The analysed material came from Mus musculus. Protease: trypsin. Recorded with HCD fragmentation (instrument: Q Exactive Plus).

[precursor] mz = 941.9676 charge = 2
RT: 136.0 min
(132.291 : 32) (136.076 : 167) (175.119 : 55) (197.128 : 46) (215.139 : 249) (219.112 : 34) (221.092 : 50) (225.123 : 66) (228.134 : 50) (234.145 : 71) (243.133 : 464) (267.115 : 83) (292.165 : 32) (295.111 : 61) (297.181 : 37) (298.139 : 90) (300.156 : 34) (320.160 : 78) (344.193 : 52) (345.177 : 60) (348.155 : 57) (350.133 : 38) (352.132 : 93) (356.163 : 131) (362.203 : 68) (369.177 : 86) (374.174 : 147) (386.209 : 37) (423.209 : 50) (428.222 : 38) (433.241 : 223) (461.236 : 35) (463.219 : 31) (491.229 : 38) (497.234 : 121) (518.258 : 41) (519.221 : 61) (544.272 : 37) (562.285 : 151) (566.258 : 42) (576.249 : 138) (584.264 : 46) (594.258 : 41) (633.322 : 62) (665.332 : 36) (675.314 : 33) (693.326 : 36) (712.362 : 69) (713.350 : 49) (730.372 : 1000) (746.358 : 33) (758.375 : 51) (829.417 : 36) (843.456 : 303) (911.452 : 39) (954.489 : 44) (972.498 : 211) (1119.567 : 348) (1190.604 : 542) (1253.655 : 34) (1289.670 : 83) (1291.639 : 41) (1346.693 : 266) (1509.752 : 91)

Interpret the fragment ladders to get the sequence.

Neutral precursor mass: 1881.921 Da, from m/z 941.9676 at charge 2+.

y ladder from the C-terminus, baseline water + proton = 19.018:
y2 234.145: +215.127 = a mass that would fit K + S
y3 362.203: +128.058 = Q
y4 433.241: +71.038 = A
y5 562.285: +129.044 = E
y6 633.322: +71.037 = A
y7 730.372: +97.050 = P
y8 843.456: +113.084 = L/I
y9 972.498: +129.042 = E
y10 1119.567: +147.069 = F
y11 1190.604: +71.037 = A
y12 1289.670: +99.066 = V
y13 1346.693: +57.023 = G
y14 1509.752: +163.059 = Y
Subtract the last y ion from the whole peptide (MH+): 373.18 = an unresolved gap

b series, N-terminal residue first, counted from a proton (1.007):
b2 243.133: +242.126 = a mass that would fit E + L/I, or K + N
b3 374.174: +131.041 = M
b5 594.258: +220.084 = a mass that would fit G + Y
b6 693.326: +99.068 = V

Reading, N- to C-terminus: [242.126]MYGVAFELPAEAQ[215.127] (unresolved stretches are given as masses). L = Leu or Ile.

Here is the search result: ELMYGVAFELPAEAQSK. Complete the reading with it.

EL accounts for the 242.126 gap (calc. 242.127).
SK accounts for the 215.127 gap (calc. 215.127).
The whole peptide comes to 1881.918 Da, against 1881.921 measured.

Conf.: 0.99
Peak identities:
730.372	y(7)
1190.604	y(11)
243.133	b(2)
1119.567	y(10)
843.456	y(8)
1346.693	y(13)
215.139	a(2)
433.241	y(4)
972.498	y(9)
136.076	imm. Y
562.285	y(5)
374.174	b(3)
576.249	b(5)-H2O
356.163	b(3)-H2O
497.234	int PAEAQ
352.132	int MYG
1509.752	y(14)
298.139	int PAE
369.177	int PAEA
1289.670	y(12)
267.115	int MY-CO
320.160	int YGV
234.145	y(2)
712.362	y(7)-H2O
362.203	y(3)
225.123	b(2)-H2O
633.322	y(6)
295.111	int MY
519.221	b(4)-H2O
345.177	y(3)-NH3
348.155	int AFE
344.193	y(3)-H2O
221.092	int YG
228.134	int GVA
713.350	y(7)-NH3
584.264	int PAEAQS
954.489	y(9)-H2O
594.258	b(5)
544.272	y(5)-H2O
693.326	b(6)
665.332	y(13)-NH3^2
461.236	int AFEL
219.112	int AF
746.358	b(7)-H2O
675.314	b(6)-H2O